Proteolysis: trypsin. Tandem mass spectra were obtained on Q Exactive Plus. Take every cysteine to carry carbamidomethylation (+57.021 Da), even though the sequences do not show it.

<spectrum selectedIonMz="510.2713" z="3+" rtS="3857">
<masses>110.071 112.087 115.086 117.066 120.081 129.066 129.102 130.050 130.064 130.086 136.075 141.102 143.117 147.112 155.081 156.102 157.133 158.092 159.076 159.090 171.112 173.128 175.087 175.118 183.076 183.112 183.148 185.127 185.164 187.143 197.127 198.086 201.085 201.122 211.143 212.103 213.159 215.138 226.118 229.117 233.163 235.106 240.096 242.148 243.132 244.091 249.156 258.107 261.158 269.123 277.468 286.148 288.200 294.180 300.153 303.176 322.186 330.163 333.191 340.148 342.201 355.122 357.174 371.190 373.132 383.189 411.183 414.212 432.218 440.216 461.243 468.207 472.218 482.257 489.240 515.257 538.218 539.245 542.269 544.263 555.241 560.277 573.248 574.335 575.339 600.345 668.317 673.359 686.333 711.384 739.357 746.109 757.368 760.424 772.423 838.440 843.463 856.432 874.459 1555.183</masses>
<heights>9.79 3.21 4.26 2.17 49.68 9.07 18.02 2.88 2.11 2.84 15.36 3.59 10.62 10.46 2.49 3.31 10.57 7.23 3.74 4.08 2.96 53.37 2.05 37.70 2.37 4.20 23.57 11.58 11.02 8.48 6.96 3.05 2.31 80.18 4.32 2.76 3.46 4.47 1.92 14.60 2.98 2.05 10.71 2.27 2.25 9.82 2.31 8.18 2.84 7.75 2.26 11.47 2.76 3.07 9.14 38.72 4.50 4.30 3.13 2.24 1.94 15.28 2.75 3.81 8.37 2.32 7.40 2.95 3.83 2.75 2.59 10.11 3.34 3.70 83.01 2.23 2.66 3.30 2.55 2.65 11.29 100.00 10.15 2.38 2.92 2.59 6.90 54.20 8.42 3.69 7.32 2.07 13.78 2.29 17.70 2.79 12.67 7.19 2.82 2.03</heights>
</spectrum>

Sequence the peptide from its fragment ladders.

The precursor at m/z 510.2713 with charge 3+ has a neutral mass of 1527.792 Da.

y series read C-terminus first; origin at water plus a proton (19.018):
y1 175.118: +156.100 = R
y2 303.176: +128.058 = Q
y3 432.218: +129.042 = E
y4 489.240: +57.022 = G
y5 560.277: +71.037 = A
y6 673.359: +113.082 = L/I
y7 772.423: +99.064 = V
y8 843.463: +71.040 = A
MH+ exceeds the last y ion by 685.34, corresponding to a gap, left open

We read the b series from the N-terminus, starting from a proton (1.007):
b2 201.122: +200.115 = maybe L/I + S, or T + V; order not shown
b3 330.163: +129.041 = E
b5 573.248: +243.085 = maybe D + Q, or E + N, or G + W; order not shown
b6 686.333: +113.085 = L/I
b7 757.368: +71.035 = A
b8 856.432: +99.064 = V

Reading, N- to C-terminus: <gap 200.115>E<gap 243.085>LAVLAGEQR (unresolved stretches are given as masses). L is written for L/I.

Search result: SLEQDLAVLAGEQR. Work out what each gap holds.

200.115: SL, 200.116 by calculation
243.085: QD, 243.086 by calculation
Peptide mass: 1527.789 Da (calculated).

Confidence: near certain
Peak assignments: 112.087 Imm-R-NH3, 129.066 int AG, 143.117 int AV-CO, 157.133 int LA-CO, 158.092 y1-NH3, 171.112 int AV, 173.128 a2, 175.118 y1, 183.112 b2-H2O, 185.127 int LA, 185.164 int VL-CO, 201.122 b2, 213.159 int VL, 215.138 int LE-CO, 229.117 int DL, 240.096 int EQ-H2O, 242.148 int LAG, 243.132 int LE, 244.091 int QD, 258.107 int EQ, 286.148 y2-NH3, 300.153 int DLA, 303.176 y2, 330.163 b3, 355.122 int EQD-H2O, 357.174 int QDL, 371.190 int LEQ, 373.132 int EQD, 414.212 y3-H2O, 432.218 y3, 440.216 b4-H2O, 489.240 y4, 542.269 y5-H2O, 555.241 b5-H2O, 560.277 y5, 573.248 b5, 668.317 b6-H2O, 673.359 y6, 686.333 b6, 739.357 b7-H2O, 757.368 b7, 772.423 y7, 843.463 y8, 856.432 b8